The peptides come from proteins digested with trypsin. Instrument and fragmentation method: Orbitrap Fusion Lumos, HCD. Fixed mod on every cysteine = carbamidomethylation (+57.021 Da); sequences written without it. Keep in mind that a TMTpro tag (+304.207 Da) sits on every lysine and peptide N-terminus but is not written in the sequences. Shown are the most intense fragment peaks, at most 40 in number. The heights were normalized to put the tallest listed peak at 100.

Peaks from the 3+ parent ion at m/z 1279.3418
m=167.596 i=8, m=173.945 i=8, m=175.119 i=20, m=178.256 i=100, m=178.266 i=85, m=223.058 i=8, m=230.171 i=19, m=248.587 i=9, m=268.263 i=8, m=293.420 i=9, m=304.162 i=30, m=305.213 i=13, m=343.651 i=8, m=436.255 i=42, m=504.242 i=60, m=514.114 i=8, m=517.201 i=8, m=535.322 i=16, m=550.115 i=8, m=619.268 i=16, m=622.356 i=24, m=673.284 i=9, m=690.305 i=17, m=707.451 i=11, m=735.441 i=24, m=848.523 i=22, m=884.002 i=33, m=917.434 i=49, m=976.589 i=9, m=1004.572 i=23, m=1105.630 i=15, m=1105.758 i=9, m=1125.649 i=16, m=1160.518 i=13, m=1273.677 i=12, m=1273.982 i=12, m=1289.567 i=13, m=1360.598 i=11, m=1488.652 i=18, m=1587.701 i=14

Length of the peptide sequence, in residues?
Residues: 28.

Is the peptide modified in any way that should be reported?
None.

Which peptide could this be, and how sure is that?
MVSLLQEKNDLQLQVQAEQDNLADAEER
Assignment confidence: 99%

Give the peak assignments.
175.119 is y1, 304.162 is y2, 504.242 is y4, 619.268 is y5, 690.305 is y6, 917.434 is y8, 1160.518 is y10, 1289.567 is y11, 1360.598 is y12, 1488.652 is y13, 436.255 is b1, 535.322 is b2, 622.356 is b3, 735.441 is b4, 848.523 is b5, 976.589 is b6, 1105.630 is b7, 884.002 is b10²⁺, 1004.572 is b12²⁺, 673.284 is y6-NH3, 305.213 is whole tag